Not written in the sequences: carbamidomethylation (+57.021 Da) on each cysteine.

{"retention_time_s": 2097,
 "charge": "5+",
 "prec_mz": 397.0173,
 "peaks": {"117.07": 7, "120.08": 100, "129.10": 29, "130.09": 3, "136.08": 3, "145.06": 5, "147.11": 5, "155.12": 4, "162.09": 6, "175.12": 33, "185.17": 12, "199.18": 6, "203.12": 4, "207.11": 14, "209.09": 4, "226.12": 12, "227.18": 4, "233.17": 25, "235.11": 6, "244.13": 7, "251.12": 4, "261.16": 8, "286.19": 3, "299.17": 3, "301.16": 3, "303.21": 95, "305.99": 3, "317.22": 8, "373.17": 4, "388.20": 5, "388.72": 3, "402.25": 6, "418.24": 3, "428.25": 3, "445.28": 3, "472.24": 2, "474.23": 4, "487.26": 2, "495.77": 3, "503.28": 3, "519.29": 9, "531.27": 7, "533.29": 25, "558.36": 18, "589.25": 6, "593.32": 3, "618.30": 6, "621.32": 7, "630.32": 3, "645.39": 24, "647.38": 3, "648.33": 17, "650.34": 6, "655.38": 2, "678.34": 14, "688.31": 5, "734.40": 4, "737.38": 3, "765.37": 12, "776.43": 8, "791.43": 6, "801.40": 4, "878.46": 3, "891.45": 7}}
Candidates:
1. SGSRVMFLLVDKETDKR, 0.99
Mods: none; Monoisotopic mass: 1980.0462 Da; Bond coverage: 14 of 16; Residues whose order the peaks leave open: S1-G2, S3-R4
Peak assignments:
y1 +R	175.12
y2 +K	303.21
y3 +D	418.24
y4 +T	519.29
y5 +E	648.33
y6 +K	776.43
y6^2	388.72
y7 +D	891.45
y8^2 +V	495.77
b2 +SG	145.06
b4 +SR	388.20
b5 +V	487.26
b6 +M	618.30
b7 +F	765.37
b8 +L	878.46
y2-NH3	286.19
y5-H2O	630.32
a2	117.07
a7	737.38
LL-CO internal	199.18
LL internal	227.18
FL-CO internal	233.17
DK internal	244.13
FL internal	261.16
GSR internal	301.16
DKE internal	373.17
VDKE internal	472.24
immonium F	120.08

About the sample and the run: The sample was sourced from Homo sapiens. The enzyme used for digestion was trypsin. Fragmentation by HCD.